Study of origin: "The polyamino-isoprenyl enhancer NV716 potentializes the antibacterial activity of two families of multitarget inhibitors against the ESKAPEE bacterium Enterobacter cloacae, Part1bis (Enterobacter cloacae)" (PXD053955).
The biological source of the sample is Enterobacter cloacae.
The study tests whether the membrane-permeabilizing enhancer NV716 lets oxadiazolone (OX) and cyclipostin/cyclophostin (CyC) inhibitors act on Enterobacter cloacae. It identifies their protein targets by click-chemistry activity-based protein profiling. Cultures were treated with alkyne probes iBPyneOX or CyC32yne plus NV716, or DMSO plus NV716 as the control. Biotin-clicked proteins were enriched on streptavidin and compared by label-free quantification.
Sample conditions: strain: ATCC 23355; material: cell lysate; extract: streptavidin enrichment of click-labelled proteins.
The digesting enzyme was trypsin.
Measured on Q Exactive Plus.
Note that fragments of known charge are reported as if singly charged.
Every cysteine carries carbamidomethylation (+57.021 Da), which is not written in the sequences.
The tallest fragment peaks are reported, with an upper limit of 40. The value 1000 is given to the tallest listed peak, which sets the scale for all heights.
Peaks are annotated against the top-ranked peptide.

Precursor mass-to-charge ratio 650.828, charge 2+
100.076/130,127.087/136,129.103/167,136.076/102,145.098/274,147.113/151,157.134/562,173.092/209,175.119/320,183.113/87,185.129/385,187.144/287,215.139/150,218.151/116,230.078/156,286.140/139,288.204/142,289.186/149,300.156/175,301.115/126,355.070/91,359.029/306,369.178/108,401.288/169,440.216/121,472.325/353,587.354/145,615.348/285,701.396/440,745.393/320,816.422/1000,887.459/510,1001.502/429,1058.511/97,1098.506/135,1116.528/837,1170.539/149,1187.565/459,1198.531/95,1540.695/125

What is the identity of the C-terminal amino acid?
R, that is, arginine.

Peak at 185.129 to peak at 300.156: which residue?
Observed 115.027, residue mass 115.027, matched to aspartate (D).

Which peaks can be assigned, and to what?
175.12 is y1 +R, 288.20 is y2 +L, 401.29 is y3 +L, 472.33 is y4 +A, 587.35 is y5 +D, 701.40 is y6 +N, 816.42 is y7 +D, 887.46 is y8 +A, 1001.50 is y9 +N, 1116.53 is y10 +D, 1187.57 is y11 +A, 185.13 is b2 +IA, 300.16 is b3 +D, 1170.54 is y11-NH3, 157.13 is a2, 230.08 is DN internal, 301.12 is ADN internal

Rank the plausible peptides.
IADNADNDALLR
Certainty: confident

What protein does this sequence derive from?
Uroporphyrinogen-III synthase (hemD, A0A7H8UAU1), residues 232 to 243; it is shared, with other genes numbering 8.